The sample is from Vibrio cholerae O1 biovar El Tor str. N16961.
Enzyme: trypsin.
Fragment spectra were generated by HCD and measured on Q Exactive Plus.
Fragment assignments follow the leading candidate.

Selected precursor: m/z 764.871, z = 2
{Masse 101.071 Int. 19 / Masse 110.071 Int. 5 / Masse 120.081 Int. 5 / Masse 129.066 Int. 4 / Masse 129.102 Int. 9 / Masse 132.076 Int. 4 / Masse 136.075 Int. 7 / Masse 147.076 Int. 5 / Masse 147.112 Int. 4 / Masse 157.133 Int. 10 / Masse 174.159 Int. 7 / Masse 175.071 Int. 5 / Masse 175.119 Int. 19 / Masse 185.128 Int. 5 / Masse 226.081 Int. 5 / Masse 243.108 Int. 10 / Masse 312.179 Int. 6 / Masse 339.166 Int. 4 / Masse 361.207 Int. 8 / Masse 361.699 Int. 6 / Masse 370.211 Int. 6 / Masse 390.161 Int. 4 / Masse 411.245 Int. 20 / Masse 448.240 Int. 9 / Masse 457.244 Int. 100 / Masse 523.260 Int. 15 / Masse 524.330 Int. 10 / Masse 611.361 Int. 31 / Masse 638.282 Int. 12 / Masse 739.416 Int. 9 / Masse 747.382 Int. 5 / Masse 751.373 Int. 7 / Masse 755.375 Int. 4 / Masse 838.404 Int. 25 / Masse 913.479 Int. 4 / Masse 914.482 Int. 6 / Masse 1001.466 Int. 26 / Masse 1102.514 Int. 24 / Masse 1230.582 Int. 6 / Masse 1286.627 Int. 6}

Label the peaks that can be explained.
y8: 1001.466
y7: 838.404
y9: 1102.514
y1: 175.119
imm. Q: 101.071
y4: 523.260
y5: 638.282
a2: 157.133
imm. Y: 136.075
y6: 751.373
y10: 1230.582
b2: 185.128

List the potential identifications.
ALNQTYSLDYQGR (confidence 0.99)